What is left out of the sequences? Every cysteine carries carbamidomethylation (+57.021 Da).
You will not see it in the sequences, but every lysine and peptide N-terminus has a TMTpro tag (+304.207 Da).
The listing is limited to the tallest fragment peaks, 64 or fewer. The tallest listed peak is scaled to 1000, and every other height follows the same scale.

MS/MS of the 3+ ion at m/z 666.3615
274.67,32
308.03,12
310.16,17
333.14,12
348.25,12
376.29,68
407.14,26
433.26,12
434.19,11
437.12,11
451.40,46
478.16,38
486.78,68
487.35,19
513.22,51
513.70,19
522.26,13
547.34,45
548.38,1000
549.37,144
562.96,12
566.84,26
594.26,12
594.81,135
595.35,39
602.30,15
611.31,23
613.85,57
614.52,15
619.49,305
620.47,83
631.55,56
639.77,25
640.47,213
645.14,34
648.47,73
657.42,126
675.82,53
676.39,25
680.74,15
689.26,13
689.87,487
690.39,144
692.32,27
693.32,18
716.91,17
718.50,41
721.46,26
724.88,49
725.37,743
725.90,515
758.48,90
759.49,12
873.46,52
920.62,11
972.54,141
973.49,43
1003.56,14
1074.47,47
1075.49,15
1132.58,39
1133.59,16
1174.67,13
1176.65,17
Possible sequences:
- APEGVDVCM[Oxidation]VAPK | 0.99
Calculated mass: 1996.0619 Da
Mass error: +0.4 ppm
Intensity explained: 65%
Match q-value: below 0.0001
Protein: Ketol-acid reductoisomerase (NADP(+)) (ilvC, A0A291QG73)
Residues: 119-131
Observed mass: 1996.063 Da
Order taken from the database: P2-V5
Peaks accounted for:
mz,ion
548.38,y_2
725.37,b_11^2
689.87,b_10^2
619.49,y_3
640.47,b_9^2
549.37,y_2+i
972.54,b_7
758.48,b_5
376.29,b_1
486.78,b_7^2
873.46,b_6
513.22,y_6^2
451.40,y_1
973.49,b_7+i
718.50,y_4
1132.58,b_8
274.67,y_2^2
566.84,b_8^2
611.31,y_8-H2O^2
1133.59,b_8+i
759.49,b_5+i

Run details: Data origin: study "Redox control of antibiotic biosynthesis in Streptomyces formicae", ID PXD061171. This one is from Streptomyces formicae. Conditions of this sample: material: whole-cell biomass; medium: SFM agar; time: 5 days growth. enzyme=trypsin. Measured on Orbitrap Eclipse (CID). MS2 resolution: low (0.5 m/z tolerance).